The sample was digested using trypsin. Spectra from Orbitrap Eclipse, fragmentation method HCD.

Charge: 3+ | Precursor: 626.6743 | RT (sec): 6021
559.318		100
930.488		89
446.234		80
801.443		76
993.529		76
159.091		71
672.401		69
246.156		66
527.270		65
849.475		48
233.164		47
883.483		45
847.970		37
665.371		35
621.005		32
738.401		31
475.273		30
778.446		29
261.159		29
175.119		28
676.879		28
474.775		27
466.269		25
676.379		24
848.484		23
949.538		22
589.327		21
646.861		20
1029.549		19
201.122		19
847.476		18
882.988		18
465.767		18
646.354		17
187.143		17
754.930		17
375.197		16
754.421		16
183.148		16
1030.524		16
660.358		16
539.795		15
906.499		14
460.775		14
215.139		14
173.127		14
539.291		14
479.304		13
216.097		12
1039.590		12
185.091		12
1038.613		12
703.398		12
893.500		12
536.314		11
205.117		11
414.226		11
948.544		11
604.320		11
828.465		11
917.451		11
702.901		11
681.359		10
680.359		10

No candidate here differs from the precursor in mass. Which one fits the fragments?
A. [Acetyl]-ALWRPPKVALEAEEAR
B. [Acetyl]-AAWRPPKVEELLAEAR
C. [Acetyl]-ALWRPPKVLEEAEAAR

B

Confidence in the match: high
Fragment assignments: 159.09 imm(W), 175.12 y1, 185.09 b2, 246.16 y2, 375.20 y3, 414.23 internal AWR, 446.23 y4, 465.77 b8-H2O++, 474.78 b8++, 475.27 b8++ M+1, 479.30 internal RPPK, 527.27 b4, 539.29 b9++, 539.80 b9++ M+1, 559.32 y5, 621.01 prec-NH3+++, 660.36 b11++, 672.40 y6, 676.38 y12++, 676.88 y12++ M+1, 680.36 internal PPKVEE, 801.44 y7, 847.48 y14++, 849.48 b7, 882.99 y15++, 930.49 y8, 948.54 b8, 1029.55 y9